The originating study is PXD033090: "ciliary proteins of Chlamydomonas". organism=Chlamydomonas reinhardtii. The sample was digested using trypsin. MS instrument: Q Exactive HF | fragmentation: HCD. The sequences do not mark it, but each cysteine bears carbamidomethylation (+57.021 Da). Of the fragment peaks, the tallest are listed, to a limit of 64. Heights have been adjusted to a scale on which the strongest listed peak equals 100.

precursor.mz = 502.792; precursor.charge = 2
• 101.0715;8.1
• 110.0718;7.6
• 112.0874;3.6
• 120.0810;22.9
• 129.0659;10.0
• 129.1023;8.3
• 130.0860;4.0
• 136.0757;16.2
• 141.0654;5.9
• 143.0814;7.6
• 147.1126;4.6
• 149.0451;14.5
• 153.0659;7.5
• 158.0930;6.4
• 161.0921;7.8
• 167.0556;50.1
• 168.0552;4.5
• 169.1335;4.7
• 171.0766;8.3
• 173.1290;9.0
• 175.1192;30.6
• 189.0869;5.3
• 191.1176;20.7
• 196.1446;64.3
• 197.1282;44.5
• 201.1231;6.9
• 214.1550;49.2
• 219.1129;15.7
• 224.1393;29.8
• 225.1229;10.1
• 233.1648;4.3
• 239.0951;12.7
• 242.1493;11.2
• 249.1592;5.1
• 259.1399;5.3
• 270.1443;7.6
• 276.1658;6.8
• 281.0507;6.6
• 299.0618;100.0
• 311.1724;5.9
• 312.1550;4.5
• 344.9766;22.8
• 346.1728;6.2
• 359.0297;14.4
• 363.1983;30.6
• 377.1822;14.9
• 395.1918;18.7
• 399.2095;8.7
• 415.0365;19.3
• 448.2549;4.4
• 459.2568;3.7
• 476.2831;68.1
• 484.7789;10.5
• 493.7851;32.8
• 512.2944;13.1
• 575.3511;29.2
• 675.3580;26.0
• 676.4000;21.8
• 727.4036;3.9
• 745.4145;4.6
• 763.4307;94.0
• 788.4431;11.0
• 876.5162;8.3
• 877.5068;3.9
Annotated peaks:
763.43,y7+
476.28,y4+
214.16,a2+
493.79,parent-H2O++
175.12,y1+
363.20,y3+
224.14,b2-H2O+
575.35,y5+
676.40,y6+
242.15,b2+
225.12,b2-NH3+
173.13,internal-LS-CO
876.52,y8+
171.08,internal-ST-H2O
101.07,a1+
161.09,internal-ST-CO
201.12,internal-LS
276.17,y2+
158.09,y1-NH3+
346.17,y3-NH3+
311.17,b3-H2O+
189.09,internal-ST
259.14,y2-NH3+
745.41,y7-H2O+
312.16,b3-NH3+
459.26,y4-NH3+
112.09,immonium R-NH3
Hits:
1. QLSTVLSTR, 0.99
Mods: none
Calculated mass: 1003.5662 Da
Bonds covered: 8 of 8
Protein: Uncharacterized protein (CHLRE_01g019900v5, A0A2K3E5Z8)
Location: 499-507
Neutral mass: 1003.569 Da
Residues whose order the peaks leave open: none